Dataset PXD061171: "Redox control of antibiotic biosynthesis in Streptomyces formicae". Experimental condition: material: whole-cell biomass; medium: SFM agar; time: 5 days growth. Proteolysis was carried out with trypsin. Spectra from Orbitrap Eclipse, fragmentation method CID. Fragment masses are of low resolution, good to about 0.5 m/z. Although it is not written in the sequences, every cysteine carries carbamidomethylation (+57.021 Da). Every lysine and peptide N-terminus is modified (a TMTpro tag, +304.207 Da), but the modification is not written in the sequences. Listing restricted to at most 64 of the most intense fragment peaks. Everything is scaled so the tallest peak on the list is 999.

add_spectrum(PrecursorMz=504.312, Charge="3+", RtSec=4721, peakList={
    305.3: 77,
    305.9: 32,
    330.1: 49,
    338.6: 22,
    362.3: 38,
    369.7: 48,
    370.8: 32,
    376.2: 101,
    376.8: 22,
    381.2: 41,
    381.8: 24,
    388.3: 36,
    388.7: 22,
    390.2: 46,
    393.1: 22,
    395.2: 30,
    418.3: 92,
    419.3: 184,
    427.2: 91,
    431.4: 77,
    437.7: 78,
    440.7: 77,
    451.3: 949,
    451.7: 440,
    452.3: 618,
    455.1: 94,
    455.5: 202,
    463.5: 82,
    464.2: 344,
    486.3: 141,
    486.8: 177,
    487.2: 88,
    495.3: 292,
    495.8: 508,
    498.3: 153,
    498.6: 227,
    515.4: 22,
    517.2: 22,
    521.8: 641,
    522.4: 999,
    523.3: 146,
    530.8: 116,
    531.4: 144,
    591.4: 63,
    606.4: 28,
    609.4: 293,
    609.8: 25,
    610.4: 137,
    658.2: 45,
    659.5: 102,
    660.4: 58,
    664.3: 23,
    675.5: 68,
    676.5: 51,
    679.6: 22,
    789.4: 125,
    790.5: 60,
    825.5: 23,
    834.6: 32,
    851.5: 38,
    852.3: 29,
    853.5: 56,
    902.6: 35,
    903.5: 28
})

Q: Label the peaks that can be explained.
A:
m/z 395.2: b5 2+
m/z 451.3: y1
m/z 451.7: b6 2+
m/z 486.3: b7-H2O 2+
m/z 495.3: b7 2+
m/z 498.6: precursor-H2O 3+
m/z 521.8: b8-H2O 2+
m/z 522.4: y2
m/z 523.3: y2 isotope
m/z 530.8: b8 2+
m/z 591.4: y3-H2O
m/z 609.4: y3
m/z 675.5: b3
m/z 789.4: b5
m/z 790.5: b5 isotope
m/z 902.6: b6

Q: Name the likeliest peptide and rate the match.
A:
1) WLAGGLSAK [high, 99%]

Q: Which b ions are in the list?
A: b3, b5, b6, b7 and b8.

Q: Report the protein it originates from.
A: Sugar-binding protein (KY5_2806, A0A291Q8S0), residues 313 to 321.

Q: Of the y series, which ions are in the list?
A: y1, y2 and y3.